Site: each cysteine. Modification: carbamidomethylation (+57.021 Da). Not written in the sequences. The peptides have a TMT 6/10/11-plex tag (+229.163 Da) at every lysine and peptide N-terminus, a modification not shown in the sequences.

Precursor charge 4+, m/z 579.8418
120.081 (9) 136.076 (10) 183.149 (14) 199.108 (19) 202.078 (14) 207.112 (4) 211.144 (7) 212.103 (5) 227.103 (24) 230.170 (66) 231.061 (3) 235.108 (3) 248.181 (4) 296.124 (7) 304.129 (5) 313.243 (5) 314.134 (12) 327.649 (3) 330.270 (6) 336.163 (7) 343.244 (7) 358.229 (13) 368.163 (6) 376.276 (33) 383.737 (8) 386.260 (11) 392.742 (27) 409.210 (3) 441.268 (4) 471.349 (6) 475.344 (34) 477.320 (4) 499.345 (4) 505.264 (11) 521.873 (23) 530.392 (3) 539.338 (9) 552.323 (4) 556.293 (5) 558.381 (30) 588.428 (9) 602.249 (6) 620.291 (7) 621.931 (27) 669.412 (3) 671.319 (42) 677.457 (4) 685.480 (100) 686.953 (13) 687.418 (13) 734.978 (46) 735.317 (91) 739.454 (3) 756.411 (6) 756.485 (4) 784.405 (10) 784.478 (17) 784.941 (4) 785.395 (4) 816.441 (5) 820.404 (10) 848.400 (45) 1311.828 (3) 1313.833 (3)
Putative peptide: QM[+15.9949]N[+0.9840]DLPESLKPIVK
Conf.: 99%
Other possibilities: -
PTMs: oxidation on M2 and deamidation on N3 | Elemental formula: C95[13C]12H181N20[15N]3O30S | Calculated monoisotopic mass: 2315.3379 Da | Precursor mass error: +0.1 ppm | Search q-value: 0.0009 | Observed mass: 2315.338 Da | Residues the ladder does not order: P6-E7, S8-L9
What each peak is: 183.149 -> LP-CO internal, 199.108 -> PE-CO internal, 211.144 -> LP internal, 227.103 -> PE internal, 230.170 -> cleaved tag, 231.061 -> N[+0.9840]D internal, 296.124 -> PES-H2O internal, 314.134 -> PES internal, 343.244 -> y4^2, 358.229 -> b1, 376.276 -> y1, 441.268 -> b2-CH4SO, 471.349 -> LK internal, 475.344 -> y2, 505.264 -> b2, 521.873 -> y5^2, 556.293 -> b3-CH4SO, 558.381 -> SLK internal, 588.428 -> y3, 620.291 -> b3, 621.931 -> y7^2, 671.319 -> b4-CH4SO, 685.480 -> y4, 734.978 -> y9^2, 735.317 -> b4, 784.405 -> b5-CH4SO, 784.478 -> PESLK internal, 816.441 -> b10^2, 820.404 -> a5, 848.400 -> b5

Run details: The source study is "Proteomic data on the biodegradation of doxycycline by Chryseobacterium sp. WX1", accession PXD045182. This one is from Chryseobacterium sp. P567. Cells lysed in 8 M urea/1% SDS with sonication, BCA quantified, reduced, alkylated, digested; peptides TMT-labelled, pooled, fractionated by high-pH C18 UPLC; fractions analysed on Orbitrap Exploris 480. Sample details: strain: WX1; material: cells; time: 24 h; medium: doxycycline degradation medium. Proteolytic enzyme: trypsin. Instrument used: Orbitrap Exploris 480. Fragmentation used: HCD.